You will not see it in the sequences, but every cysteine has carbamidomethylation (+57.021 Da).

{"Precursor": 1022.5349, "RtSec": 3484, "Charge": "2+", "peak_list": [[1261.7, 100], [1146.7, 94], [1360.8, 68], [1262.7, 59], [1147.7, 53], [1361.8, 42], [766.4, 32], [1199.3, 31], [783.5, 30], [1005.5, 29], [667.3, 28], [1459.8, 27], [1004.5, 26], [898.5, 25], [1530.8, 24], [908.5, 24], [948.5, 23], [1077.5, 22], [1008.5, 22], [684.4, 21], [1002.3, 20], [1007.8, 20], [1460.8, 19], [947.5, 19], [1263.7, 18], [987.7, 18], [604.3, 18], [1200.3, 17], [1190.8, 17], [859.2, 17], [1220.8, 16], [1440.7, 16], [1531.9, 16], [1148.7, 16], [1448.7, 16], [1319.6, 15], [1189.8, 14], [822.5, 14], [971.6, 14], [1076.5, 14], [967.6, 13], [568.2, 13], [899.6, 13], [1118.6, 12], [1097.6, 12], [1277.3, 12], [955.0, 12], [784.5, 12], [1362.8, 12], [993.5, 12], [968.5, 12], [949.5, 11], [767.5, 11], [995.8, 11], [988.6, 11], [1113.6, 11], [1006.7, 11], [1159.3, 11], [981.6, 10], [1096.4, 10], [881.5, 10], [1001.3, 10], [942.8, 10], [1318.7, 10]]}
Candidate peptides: {"GGNVWAVVDPNLNSLSVFR": "99%"}
Monoisotopic mass: 2043.0538 Da | Error: +0.7 ppm | Matched intensity: 54% | Bonds covered: 8 of 18 | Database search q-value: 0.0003 | Protein's organism: Chlamydomonas reinhardtii | Residues the ladder does not order: G1-N3, P10-L12, N13-R19
Peak assignments: y7 (822.5), y10 (1146.7), y11 (1261.7), y12 (1360.8), y13 (1459.8), y14 (1530.8), y15++ (859.2), y16++ (908.5), b7 (684.4), b8 (783.5), b9 (898.5), b6-NH3 (568.2), b7-NH3 (667.3), b9-NH3 (881.5), b13-H2O (1318.7), b13-NH3 (1319.6), a10 (967.6), b8 isotope (784.5), b9 isotope (899.6), y10 isotope (1147.7), y11 isotope (1262.7), y12 isotope (1361.8), y13 isotope (1460.8), y14 isotope (1531.9)

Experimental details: Sample origin: Chlamydomonas reinhardtii. Sample details: run type: fraction series; material: whole cells; fraction: 50. The protein sample was treated with trypsin for digestion. Ions fragmented via CID. The fragment scans are low resolution (about ±0.5 m/z).